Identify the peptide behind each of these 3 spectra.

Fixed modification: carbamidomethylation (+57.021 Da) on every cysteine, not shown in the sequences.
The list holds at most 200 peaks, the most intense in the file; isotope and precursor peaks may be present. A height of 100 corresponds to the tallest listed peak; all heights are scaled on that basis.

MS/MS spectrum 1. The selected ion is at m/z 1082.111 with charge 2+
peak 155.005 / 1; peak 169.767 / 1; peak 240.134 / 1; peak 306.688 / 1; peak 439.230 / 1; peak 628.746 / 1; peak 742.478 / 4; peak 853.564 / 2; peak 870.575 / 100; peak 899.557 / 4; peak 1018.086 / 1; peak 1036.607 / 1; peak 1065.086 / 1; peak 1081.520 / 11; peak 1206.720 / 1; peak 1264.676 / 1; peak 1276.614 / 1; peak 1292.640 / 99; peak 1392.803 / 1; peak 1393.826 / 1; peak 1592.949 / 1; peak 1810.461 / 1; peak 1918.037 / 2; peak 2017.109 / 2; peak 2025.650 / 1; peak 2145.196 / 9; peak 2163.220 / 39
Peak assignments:
899.557: y8
1036.607: y9
1206.720: y11
1392.803: y13
1592.949: y15
1264.676: b13
1918.037: b19
2017.109: b20
240.134: b2-H2O
2163.220: p
Likeliest peptide: EKANGATVSVGIHPSKVEIVK
How sure: 0.90

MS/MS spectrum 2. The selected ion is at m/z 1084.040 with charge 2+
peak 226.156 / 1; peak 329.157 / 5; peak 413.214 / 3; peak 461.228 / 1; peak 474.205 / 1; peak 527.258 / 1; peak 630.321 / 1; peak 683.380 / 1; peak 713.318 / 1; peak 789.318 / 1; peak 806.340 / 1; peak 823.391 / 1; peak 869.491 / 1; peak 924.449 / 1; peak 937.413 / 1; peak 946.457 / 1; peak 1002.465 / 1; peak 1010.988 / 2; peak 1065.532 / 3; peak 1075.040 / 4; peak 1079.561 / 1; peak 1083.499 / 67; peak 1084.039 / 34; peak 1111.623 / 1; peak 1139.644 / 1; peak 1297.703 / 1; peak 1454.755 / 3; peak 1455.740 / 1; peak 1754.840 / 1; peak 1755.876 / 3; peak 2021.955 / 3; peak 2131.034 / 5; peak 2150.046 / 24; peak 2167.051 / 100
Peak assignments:
413.214: y3
527.258: y4
713.318: y6
329.157: b3
683.380: b6
869.491: b8
1454.755: b14
1010.988: b19++
1002.465: b19-NH3++
1075.040: p-H2O++
1084.039: p++
Likeliest peptide: RGDQLLSVNGVSVEGENHEK
How sure: 0.90

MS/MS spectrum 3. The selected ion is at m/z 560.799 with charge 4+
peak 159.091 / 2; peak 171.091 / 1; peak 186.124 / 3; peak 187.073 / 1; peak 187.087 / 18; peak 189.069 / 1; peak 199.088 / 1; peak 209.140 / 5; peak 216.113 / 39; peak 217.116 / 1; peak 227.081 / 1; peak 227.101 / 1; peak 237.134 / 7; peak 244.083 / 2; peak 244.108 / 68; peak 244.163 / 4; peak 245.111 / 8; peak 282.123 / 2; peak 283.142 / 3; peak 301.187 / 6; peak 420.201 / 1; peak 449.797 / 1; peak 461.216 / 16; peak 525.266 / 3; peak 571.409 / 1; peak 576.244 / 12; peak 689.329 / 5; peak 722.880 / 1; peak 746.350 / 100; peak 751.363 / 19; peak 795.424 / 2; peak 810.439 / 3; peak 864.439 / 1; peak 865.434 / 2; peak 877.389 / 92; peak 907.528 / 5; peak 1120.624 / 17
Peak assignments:
525.266: y5
751.363: y7
795.424: y15++
237.134: b2
864.439: b8
209.140: a2
Likeliest peptide: HVPMSVNVGDKVLLPEYGGTK
How sure: 0.90

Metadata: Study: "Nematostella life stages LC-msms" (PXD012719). The sample comes from Nematostella vectensis. The proteins had been digested by trypsin. Which instrument? Q Exactive. These are deconvoluted peaks, so an ion of higher charge, the precursor included, can appear at its 1+ m/z.